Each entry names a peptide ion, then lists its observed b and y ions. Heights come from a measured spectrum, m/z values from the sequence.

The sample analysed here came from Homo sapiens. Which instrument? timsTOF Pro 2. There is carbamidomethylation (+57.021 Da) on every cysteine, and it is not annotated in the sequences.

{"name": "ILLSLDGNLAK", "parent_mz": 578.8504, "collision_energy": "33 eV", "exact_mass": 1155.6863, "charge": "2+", "mass": [227.175,427.292,502.298,617.325,730.409,817.441,930.525,1043.609], "RelativeIntensity": [697,879,773,348,167,1000,636,167], "ion": ["b2","b4","y5","y6","y7","y8","y9","y10"]}

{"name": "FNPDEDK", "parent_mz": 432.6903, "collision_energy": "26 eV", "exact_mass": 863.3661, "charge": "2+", "mass": [262.119,262.140,391.182,506.209,603.241,603.262,717.305], "RelativeIntensity": [275,108,247,486,223,1000,243], "ion": ["b2","y2","y3","y4","b5","y5","y6"]}

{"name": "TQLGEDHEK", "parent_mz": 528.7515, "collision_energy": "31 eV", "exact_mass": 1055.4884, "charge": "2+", "mass": [230.114,343.198,413.214,529.262,657.284,714.305,827.389], "RelativeIntensity": [186,763,424,1000,373,475,966], "ion": ["b2","b3","y3","b5","y5","y6","y7"]}

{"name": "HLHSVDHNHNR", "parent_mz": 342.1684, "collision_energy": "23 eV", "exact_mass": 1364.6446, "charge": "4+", "mass": [289.162,339.165,388.209,396.678,426.221,475.241,540.264,574.310,689.337,792.350,891.418], "RelativeIntensity": [1000,676,514,811,622,338,865,392,149,297,162], "ion": ["y2","y5++","b3","y6++","y3","b4","y4","b5","b6","y6","y7"]}

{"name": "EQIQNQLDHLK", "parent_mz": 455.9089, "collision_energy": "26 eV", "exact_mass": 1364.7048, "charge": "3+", "mass": [260.197,397.256,434.238,498.267,499.251,512.283,554.809,613.294,625.367,753.425,867.468,995.527], "RelativeIntensity": [536,238,440,607,428,1000,738,143,548,310,393,286], "ion": ["y2","y3","y7++","y8++","b4","y4","y9++","b5","y5","y6","y7","y8"]}

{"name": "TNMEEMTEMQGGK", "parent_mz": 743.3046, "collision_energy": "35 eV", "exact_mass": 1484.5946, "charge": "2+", "mass": [216.098,261.156,347.138,389.214,476.181,520.255,649.297,736.264,750.345,837.312,881.386,966.354,1010.428,1097.395,1139.471,1270.511], "RelativeIntensity": [1000,417,450,467,533,633,367,383,783,850,900,517,383,400,617,433], "ion": ["b2","y3","b3","y4","b4","y5","y6","b6","y7","b7","y8","b8","y9","b9","y10","y11"]}

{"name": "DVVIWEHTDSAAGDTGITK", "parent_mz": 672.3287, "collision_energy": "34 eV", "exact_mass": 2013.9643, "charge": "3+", "mass": [248.160,361.245,381.703,519.314,637.305,691.362,762.399,794.866,851.408,900.942,1035.495,1136.543], "RelativeIntensity": [338,154,738,185,984,154,877,431,1000,646,154,154], "ion": ["y2","y3","y8++","y5","y13++","y7","y8","y15++","y16++","y17++","y11","y12"]}

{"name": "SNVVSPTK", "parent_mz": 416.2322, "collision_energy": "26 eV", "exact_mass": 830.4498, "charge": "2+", "mass": [202.082,248.160,301.151,345.213,432.245,531.314,630.382,744.425], "RelativeIntensity": [154,281,197,504,1000,465,544,92], "ion": ["b2","y2","b3","y3","y4","y5","y6","y7"]}

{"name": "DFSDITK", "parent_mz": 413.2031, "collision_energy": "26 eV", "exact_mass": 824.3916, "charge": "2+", "mass": [248.160,263.103,350.135,361.245,476.271,563.304,710.372], "RelativeIntensity": [244,161,310,155,238,1000,60], "ion": ["y2","b2","b3","y3","y4","y5","y6"]}

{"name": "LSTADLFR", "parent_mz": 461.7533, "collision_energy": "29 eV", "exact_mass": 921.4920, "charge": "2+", "mass": [322.187,435.271,488.235,550.298,621.336,722.383,809.415], "RelativeIntensity": [355,372,190,388,1000,645,405], "ion": ["y2","y3","b5","y4","y5","y6","y7"]}

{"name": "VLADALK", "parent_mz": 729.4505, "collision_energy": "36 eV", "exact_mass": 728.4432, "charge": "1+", "mass": [260.197,284.197,331.234,399.224,446.261,470.261,517.298,583.345,630.382], "RelativeIntensity": [196,618,1000,206,255,647,520,657,216], "ion": ["y2","b3","y3","b4","y4","b5","y5","b6","y6"]}